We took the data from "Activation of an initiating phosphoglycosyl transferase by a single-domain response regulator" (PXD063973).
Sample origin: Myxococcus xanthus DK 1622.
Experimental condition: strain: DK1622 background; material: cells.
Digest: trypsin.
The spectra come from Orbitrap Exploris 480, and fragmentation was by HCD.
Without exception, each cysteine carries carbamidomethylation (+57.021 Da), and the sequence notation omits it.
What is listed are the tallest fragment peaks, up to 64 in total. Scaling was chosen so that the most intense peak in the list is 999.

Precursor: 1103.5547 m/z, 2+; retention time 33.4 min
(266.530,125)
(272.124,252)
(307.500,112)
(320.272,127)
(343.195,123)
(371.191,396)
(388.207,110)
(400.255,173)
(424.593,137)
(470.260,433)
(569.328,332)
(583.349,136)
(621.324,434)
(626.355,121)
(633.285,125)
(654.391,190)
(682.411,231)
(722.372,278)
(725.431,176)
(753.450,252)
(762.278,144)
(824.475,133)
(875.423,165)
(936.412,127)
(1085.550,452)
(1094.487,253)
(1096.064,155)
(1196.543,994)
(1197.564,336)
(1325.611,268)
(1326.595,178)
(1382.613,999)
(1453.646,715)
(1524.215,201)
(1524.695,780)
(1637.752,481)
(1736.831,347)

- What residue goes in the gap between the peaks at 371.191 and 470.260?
  A difference of 99.069 is observed; it matches valine (V), residue mass 99.068.

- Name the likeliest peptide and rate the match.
  GVDVVVLAAGEPDFDTPDYVK
Assignment confidence: 99%

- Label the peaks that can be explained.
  {"621.324": "y5", "722.372": "y6", "1196.543": "y10", "1382.613": "y12", "1453.646": "y13", "1524.695": "y14", "1637.752": "y15", "1736.831": "y16", "272.124": "b3", "371.191": "b4", "470.260": "b5", "569.328": "b6", "682.411": "b7", "753.450": "b8", "343.195": "a4"}

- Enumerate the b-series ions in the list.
  b3, b4, b5, b6, b7 and b8.

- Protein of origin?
  Aminotransferase (MXAN_3386, Q1D6Z0), residues 29 to 49.

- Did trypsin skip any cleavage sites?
  No, none.